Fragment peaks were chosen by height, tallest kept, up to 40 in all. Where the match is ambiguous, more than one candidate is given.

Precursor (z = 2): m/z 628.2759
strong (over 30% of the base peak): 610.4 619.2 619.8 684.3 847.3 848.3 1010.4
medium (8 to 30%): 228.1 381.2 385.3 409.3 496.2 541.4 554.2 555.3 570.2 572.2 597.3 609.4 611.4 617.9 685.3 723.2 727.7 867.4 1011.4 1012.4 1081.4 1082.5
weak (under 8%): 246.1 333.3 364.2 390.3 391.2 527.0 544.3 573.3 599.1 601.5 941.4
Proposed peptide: SSAYYSTYDAK, probability 0.99
Elemental formula: C56H78N12O21; Precursor mass error: -2.5 ppm; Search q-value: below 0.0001; Precursor neutral mass: 1254.537 Da; Order not shown by the fragments: D9-K11
Ion assignments: 228.1 = b3-H2O+; 246.1 = b3+; 333.3 = y3+; 381.2 = a4+; 409.3 = b4+; 496.2 = y4+; 541.4 = y9++; 544.3 = a5+; 554.2 = b5-H2O+; 572.2 = b5+; 573.3 = b5+ iso1; 597.3 = y5+; 619.2 = prec-H2O++; 684.3 = y6+; 685.3 = y6+ iso1; 847.3 = y7+; 848.3 = y7+ iso1; 1010.4 = y8+; 1011.4 = y8+ iso1; 1081.4 = y9+; 1082.5 = y9+ iso1

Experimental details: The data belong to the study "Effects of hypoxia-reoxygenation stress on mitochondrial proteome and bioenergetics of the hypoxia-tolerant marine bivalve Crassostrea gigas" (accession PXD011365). Derived from Magallana gigas. Conditions of this sample: material: gill mitochondria; extract: phosphoprotein-enriched mitochondrial proteins. Cleaved with trypsin. Low-resolution MS/MS; allow 0.5 m/z on fragment masses.